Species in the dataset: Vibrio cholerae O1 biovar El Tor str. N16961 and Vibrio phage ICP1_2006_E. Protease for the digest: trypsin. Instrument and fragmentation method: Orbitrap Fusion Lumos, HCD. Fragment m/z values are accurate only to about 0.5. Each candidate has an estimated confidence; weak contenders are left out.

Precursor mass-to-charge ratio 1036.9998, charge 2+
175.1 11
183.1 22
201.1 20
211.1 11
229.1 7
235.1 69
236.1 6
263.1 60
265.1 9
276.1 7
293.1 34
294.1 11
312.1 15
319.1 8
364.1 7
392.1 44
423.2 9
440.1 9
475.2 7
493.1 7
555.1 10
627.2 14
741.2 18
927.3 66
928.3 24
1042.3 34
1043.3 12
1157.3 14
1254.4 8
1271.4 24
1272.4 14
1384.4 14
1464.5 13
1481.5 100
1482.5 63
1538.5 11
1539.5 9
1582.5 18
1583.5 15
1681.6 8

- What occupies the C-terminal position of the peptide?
  R, arginine.

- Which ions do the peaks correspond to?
  y(12) (1481.5), a(2) (235.1), y(7) (927.3), y(12) iso1 (1482.5), b(2) (263.1), b(3) (392.1), y(8) (1042.3), y(7) iso1 (928.3), y(10) (1271.4), y(6) (741.2), y(13) (1582.5), y(13) iso1 (1583.5), y(9) (1157.3), y(5) (627.2), y(10) iso1 (1272.4), y(11) (1384.4), y(12)-NH3 (1464.5), y(8) iso1 (1043.3), y(1) (175.1), y(3) (423.2), y(14) (1681.6), y(10)-NH3 (1254.4), a(3) (364.1), y(2) (276.1)

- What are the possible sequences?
  VYEVTPLNDDWNGFFTR (99%)

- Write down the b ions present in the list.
  b2 and b3.

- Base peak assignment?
  Peak m/z 1481.5 -> y(12): the last 12 residues (PLNDDWNGFFTR), charge 1+.

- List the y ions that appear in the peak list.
  y1, y2, y3, y5, y6, y7, y8, y9, y10, y11, y12, y13 and y14.

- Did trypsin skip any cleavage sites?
  None.